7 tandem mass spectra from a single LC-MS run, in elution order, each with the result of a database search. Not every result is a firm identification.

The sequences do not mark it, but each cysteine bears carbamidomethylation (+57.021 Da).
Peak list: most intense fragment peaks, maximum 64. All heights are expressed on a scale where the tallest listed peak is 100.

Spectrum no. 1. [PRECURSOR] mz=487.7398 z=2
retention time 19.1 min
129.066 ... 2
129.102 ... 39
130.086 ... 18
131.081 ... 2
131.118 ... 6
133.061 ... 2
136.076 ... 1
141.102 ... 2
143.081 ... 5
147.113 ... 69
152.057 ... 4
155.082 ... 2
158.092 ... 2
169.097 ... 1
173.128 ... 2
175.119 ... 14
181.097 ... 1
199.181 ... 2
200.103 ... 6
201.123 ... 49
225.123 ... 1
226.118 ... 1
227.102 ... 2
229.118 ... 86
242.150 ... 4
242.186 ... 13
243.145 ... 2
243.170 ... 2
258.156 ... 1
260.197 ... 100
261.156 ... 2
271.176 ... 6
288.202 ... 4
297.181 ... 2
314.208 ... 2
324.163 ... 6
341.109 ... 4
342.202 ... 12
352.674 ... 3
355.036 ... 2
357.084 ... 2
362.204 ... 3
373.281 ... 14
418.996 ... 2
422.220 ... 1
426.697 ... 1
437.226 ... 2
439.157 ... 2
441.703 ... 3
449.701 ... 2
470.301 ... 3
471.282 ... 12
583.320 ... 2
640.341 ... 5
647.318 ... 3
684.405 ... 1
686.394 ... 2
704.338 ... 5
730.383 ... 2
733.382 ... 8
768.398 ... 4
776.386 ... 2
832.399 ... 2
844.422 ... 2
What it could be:
1. AAGAGPEM[Oxidation]VR	0.60
Annotation: 175.119 (y1) | 200.103 (b3) | 324.163 (y5^2) | 640.341 (y6-CH4SO) | 704.338 (y6) | 143.081 (b2) | 768.398 (y8-CH4SO) | 352.674 (y6^2) | 647.318 (y5) | 158.092 (y1-NH3) | 832.399 (y8) | 583.320 (y5-CH4SO)

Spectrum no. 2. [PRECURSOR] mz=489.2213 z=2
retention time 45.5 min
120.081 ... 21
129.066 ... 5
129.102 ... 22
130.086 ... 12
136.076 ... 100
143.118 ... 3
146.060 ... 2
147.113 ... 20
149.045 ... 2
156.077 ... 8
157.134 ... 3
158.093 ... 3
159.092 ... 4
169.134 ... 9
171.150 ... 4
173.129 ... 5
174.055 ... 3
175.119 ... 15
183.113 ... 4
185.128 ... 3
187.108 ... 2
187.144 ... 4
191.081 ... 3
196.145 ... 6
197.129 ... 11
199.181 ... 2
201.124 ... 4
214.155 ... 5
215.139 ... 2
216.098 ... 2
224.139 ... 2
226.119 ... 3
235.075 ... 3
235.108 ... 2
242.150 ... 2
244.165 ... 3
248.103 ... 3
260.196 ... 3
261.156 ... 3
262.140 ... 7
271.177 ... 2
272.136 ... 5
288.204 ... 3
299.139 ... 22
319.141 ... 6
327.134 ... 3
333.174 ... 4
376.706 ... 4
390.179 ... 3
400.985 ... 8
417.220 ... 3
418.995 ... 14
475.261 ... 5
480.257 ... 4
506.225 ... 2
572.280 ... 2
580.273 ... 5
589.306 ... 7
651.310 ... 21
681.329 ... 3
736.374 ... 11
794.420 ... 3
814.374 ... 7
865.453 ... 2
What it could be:
1. YYAGW[Trp->Kynurenin]ADK	0.90
Chemical formula: C46H60N10O14
Cleavages seen: 6 of 7
Order not shown by the fragments: G4-W5
Annotation: 136.076 (immonium Y) | 299.139 (a2) | 129.102 (y1-H2O) | 651.310 (y6) | 147.113 (y1) | 130.086 (y1-NH3) | 262.140 (y2) | 814.374 (y7) | 319.141 (int(AGW[Trp->Kynurenin])) | 580.273 (y5) | 129.066 (int(AG)) | 333.174 (y3) | 159.092 (immonium W) | 327.134 (b2) | 390.179 (int(AGW[Trp->Kynurenin]A)) | 248.103 (int(GW[Trp->Kynurenin])) | 235.108 (int(YA)) | 506.225 (y4-NH3)

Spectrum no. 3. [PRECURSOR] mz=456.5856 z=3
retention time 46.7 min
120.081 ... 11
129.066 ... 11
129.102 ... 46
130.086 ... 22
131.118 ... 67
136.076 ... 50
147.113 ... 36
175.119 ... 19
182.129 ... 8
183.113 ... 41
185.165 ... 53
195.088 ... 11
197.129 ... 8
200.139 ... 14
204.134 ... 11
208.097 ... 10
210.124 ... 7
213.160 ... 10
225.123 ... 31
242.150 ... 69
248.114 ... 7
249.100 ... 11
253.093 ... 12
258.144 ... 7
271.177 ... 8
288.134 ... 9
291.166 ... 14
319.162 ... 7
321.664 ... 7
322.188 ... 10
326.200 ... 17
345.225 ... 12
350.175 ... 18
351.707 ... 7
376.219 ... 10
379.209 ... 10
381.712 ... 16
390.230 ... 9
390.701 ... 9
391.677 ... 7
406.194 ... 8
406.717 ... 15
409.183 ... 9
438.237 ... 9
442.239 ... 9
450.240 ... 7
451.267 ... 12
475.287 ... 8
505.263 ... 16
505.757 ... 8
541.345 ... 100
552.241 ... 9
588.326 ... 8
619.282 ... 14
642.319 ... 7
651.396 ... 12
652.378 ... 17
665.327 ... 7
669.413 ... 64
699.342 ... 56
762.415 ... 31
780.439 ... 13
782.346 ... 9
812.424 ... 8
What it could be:
1. QVLQHPW[Trp->Kynurenin]VTQK	0.85
Chemical formula: C62H98N18O17
Cleavages seen: 5 of 10
Order not shown by the fragments: Q1-Q4, P6-W7, T9-Q10
Annotation: 129.102 (y1-H2O) | 147.113 (y1) | 762.415 (y6) | 130.086 (y1-NH3) | 505.263 (y8-H2O^2) | 381.712 (y6^2) | 200.139 (a2) | 451.267 (b4-H2O) | 376.219 (y3) | 505.757 (y8-NH3^2) | 475.287 (y4) | 588.326 (b5-H2O) | 210.124 (b2-H2O) | 258.144 (y2-NH3) | 450.240 (y7^2)

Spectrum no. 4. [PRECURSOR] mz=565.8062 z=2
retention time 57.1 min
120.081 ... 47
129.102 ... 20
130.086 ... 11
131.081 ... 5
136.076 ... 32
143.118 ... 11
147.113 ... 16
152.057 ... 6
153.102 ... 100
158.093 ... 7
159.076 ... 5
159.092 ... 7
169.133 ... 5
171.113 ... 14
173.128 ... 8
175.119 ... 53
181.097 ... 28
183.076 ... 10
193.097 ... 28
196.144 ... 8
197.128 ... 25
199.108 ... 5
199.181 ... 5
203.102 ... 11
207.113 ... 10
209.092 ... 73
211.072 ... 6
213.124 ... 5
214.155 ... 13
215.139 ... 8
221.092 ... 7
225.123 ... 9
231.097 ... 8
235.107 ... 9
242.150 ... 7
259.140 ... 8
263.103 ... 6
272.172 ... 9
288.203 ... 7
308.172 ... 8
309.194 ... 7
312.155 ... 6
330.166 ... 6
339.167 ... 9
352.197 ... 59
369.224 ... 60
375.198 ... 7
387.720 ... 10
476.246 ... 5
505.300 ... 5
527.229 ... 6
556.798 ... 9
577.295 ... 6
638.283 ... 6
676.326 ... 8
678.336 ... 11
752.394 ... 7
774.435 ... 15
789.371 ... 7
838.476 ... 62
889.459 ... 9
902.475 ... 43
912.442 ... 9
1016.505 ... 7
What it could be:
1. QLDPTASISAK	0.75
Annotation: 129.102 (y1-H2O) | 147.113 (y1) | 774.435 (y8) | 214.155 (a2) | 130.086 (y1-NH3) | 387.720 (y8^2) | 225.123 (b2-NH3) | 889.459 (y9) | 339.167 (b3-H2O) | 556.798 (p-H2O^2) | 242.150 (b2) | 505.300 (y5)

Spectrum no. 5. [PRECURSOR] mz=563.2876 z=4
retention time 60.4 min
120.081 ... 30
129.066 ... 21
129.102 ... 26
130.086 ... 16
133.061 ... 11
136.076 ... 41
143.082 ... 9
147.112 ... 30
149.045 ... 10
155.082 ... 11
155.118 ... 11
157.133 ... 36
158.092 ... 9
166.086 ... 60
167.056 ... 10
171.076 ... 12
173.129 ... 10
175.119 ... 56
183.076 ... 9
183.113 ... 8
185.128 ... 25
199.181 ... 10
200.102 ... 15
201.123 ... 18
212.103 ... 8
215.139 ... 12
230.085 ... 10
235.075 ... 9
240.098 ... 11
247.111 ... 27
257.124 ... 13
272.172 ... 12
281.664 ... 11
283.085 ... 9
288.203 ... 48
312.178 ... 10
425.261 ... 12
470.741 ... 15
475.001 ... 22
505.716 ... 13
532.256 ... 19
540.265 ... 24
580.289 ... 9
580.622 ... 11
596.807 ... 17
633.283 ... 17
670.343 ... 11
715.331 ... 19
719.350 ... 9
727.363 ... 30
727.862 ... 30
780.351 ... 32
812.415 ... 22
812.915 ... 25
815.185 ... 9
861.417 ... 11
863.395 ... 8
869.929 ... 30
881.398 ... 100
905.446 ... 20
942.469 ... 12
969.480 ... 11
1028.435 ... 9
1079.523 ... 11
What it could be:
1. IAQGAAN[Deamidated]GINFLHENHHIHR	0.95
Chemical formula: C98H148N34O28
Cleavages seen: 14 of 19
Order not shown by the fragments: I1-A2, G4-A5, G8-I9, E14-H16
Annotation: 175.119 (y1) | 157.133 (a2) | 869.929 (y14^2) | 727.862 (y11^2 isotope) | 120.081 (immonium F) | 727.363 (y11^2) | 812.915 (y13^2 isotope) | 185.128 (b2) | 540.265 (y8^2) | 812.415 (y13^2) | 905.446 (y15^2) | 596.807 (y9^2) | 200.102 (int(GAA)) | 257.124 (int(AQG)) | 425.261 (y3) | 942.469 (y7) | 861.417 (y14-NH3^2) | 580.622 (y14^3 isotope) | 969.480 (y17^2) | 1079.523 (y8) | 281.664 (y4^2) | 670.343 (y10^2) | 312.178 (y2) | 580.289 (y14^3) | 158.092 (y1-NH3)

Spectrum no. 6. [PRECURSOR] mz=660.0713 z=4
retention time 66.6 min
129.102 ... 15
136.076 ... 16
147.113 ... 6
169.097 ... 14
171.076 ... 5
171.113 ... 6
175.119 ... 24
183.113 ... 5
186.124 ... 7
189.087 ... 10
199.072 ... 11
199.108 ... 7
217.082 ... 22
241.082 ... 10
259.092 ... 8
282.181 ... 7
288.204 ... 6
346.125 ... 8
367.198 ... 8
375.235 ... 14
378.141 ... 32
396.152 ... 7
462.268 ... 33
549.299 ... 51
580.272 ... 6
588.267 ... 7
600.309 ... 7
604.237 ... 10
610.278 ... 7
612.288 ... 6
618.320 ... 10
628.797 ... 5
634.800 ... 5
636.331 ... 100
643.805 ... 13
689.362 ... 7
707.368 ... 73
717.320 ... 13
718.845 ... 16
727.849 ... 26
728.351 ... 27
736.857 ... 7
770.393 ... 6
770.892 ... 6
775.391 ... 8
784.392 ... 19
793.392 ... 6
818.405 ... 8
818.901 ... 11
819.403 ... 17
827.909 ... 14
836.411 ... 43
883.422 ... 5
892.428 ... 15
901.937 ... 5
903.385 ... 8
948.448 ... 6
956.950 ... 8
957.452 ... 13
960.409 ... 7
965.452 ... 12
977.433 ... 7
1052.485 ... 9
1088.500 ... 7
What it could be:
1. [Acetyl]-TDHPEIGEGKPTPALSEEASSSSIR	0.90
Chemical formula: C110H177N31O44
Cleavages seen: 13 of 24
Order not shown by the fragments: T1-D2, P4-A14
Annotation: 636.331 (y6) | 707.368 (y7) | 549.299 (y5) | 836.411 (y8) | 462.268 (y4) | 378.141 (b3-H2O) | 728.351 (b14-H2O^2 isotope) | 727.849 (b14-H2O^2) | 175.119 (y1) | 217.082 (int(SE)) | 784.392 (b15-H2O^2) | 892.428 (b17-H2O^2) | 169.097 (int(PA)) | 827.909 (b16-H2O^2) | 375.235 (y3) | 643.805 (b12-H2O^2) | 717.320 (b6-H2O) | 957.452 (b18-H2O^2 isotope) | 965.452 (y9) | 199.072 (int(SE-H2O)) | 241.082 (b2-H2O) | 189.087 (int(SE-CO)) | 604.237 (b5-H2O) | 618.320 (y6-H2O) | 1052.485 (y10) | 259.092 (b2) | 818.405 (y8-H2O) | 346.125 (int(SEE)) | 367.198 (int(PTPA)) | 903.385 (b8-H2O) | 956.950 (b18-H2O^2) | 199.108 (int(PT)) | 960.409 (b9-H2O) | 282.181 (int(PAL)) | 186.124 (int(GK)) | 396.152 (b3) | 1088.500 (b21^2) | 689.362 (y7-H2O) | 736.857 (b14^2) | 171.113 (int(IG)) | 288.204 (y2) | 793.392 (b15^2)

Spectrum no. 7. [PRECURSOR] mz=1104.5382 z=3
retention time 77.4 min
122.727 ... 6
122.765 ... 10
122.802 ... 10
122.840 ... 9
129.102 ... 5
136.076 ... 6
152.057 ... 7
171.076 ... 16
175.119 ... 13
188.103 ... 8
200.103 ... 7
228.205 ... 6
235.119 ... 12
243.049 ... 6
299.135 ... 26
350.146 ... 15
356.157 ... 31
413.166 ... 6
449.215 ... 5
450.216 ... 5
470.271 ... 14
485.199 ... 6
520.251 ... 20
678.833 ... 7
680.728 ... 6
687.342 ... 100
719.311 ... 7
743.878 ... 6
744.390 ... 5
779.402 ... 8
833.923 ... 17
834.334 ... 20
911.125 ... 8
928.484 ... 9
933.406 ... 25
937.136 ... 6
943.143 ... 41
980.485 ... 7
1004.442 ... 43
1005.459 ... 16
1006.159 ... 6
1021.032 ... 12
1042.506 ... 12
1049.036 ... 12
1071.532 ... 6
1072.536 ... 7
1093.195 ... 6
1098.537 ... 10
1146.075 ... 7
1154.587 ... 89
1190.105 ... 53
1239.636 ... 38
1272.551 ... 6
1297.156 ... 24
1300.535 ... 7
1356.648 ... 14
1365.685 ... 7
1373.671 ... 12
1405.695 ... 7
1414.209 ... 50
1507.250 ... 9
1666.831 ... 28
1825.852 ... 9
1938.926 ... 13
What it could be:
1. [Acetyl]-GAQGEPHDVAPNGPSAGGLAIPQSSSSSSRPPTR	0.90
Chemical formula: C137H219N45O51
Cleavages seen: 18 of 33
Order not shown by the fragments: P11-N12, P14-S15, A16-L19, P22-R30, P31-T33
Annotation: 687.342 (y13^2) | 1154.587 (y24^2) | 1190.105 (y25^2) | 1414.209 (y29^2) | 1004.442 (b10) | 1239.636 (y26^2) | 356.157 (b4) | 299.135 (b3) | 933.406 (b9) | 1297.156 (y27^2) | 834.334 (b8) | 520.251 (int(PHDVA)) | 171.076 (b2) | 350.146 (int(PHD)) | 470.271 (y4) | 1356.648 (y13-NH3) | 175.119 (y1) | 1938.926 (b21) | 1373.671 (y13) | 235.119 (int(PH)) | 1049.036 (y22^2) | 1098.537 (p-H2O^3) | 1507.250 (y31^2) | 928.484 (y19^2) | 1825.852 (b20) | 779.402 (y15^2) | 678.833 (y13-NH3^2) | 1365.685 (y28^2) | 1405.695 (y29-NH3^2) | 719.311 (b7) | 200.103 (int(AQ)) | 1146.075 (y24-NH3^2) | 1071.532 (y33^3) | 485.199 (b5) | 1272.551 (b13) | 743.878 (y14^2) | 449.215 (int(PHDV))

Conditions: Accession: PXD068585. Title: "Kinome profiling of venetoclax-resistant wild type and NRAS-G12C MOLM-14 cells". Organism of origin: Homo sapiens. Cleavage enzyme: trypsin. The mass spectrometer used was Q Exactive HF, with HCD as the fragmentation method.